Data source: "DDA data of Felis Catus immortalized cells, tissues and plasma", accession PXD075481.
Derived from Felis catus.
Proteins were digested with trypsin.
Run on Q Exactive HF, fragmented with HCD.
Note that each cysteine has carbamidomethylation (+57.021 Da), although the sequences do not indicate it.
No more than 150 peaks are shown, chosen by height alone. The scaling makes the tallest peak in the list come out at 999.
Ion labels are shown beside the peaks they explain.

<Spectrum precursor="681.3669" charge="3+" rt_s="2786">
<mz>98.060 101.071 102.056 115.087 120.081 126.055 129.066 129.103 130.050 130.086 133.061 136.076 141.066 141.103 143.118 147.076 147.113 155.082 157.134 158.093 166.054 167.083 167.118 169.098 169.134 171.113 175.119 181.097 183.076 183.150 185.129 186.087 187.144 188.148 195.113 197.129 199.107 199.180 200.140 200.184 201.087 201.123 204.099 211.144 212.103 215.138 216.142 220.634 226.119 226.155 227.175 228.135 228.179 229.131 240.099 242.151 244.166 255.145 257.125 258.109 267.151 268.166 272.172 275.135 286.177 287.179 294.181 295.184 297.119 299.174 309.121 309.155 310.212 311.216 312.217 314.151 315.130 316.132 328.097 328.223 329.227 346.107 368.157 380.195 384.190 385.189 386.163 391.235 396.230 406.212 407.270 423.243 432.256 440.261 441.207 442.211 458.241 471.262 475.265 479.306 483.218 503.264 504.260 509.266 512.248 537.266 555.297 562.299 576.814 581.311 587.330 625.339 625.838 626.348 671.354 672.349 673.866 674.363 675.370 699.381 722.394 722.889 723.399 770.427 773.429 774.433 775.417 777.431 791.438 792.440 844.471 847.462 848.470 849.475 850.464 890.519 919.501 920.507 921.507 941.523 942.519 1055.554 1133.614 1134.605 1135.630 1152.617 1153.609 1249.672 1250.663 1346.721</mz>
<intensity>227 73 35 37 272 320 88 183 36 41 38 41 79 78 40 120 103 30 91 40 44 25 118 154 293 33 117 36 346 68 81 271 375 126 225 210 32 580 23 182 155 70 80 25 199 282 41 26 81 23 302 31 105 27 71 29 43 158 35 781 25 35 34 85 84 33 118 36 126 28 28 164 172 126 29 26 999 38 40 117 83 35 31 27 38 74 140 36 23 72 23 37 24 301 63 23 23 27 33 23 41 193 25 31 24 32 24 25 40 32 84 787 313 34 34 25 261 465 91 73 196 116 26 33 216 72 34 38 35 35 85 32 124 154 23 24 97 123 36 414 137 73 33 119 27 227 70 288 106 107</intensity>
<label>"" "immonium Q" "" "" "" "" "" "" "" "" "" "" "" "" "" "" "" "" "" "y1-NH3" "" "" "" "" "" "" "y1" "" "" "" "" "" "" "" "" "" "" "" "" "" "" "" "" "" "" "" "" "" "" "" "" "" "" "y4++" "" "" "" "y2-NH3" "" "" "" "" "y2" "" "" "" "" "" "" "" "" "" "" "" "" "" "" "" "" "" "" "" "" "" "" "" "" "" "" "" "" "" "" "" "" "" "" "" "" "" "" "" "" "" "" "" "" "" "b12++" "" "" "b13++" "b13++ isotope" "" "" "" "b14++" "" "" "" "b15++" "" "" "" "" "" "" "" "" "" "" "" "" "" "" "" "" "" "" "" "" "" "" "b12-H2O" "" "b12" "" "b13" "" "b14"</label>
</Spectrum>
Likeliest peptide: ARPPGPDAPPVPPPPAAGQPR
Assignment confidence: probable, 90%
Molecular formula: C92H144N28O25 | Calculated mass: 2041.0857 Da | Error: -3.4 ppm | Matched intensity: 16% | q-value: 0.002 | Source protein: Protein kinase domain-containing protein (STK32C, A0ABI7X4L9) | Protein positions: 24-44